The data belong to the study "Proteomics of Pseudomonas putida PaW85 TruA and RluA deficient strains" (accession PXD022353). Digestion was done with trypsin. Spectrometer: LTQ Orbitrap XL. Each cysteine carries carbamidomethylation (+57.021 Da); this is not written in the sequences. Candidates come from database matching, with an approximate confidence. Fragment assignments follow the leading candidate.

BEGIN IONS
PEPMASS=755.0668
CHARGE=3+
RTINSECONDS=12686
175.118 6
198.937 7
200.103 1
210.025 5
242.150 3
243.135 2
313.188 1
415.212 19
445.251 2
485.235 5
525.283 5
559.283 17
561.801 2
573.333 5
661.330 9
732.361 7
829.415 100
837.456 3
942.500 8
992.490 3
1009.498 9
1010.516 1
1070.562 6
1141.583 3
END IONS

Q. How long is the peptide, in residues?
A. A total of 21 residues.

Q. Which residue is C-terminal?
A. Arginine, i.e. R.

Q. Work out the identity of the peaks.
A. y1 +R at 175.12 | y4 +AAQ at 445.25 | y6 +SE at 661.33 | y7 +A at 732.36 | y8 +P at 829.42 | y8++ at 415.21 | y9 +L at 942.50 | y10 +Q at 1070.56 | y11 +A at 1141.58 | b2 +IE at 243.14 | b5 +GNA at 485.24 | b9 at 1009.50 | b9-NH3 at 992.49 | internal AQ at 200.10 | internal LQ at 242.15 | internal QLA at 313.19 | internal PWLQ at 525.28

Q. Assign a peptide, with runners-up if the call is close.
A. IEGNAPWLQLAQLPASEAAQR (99%)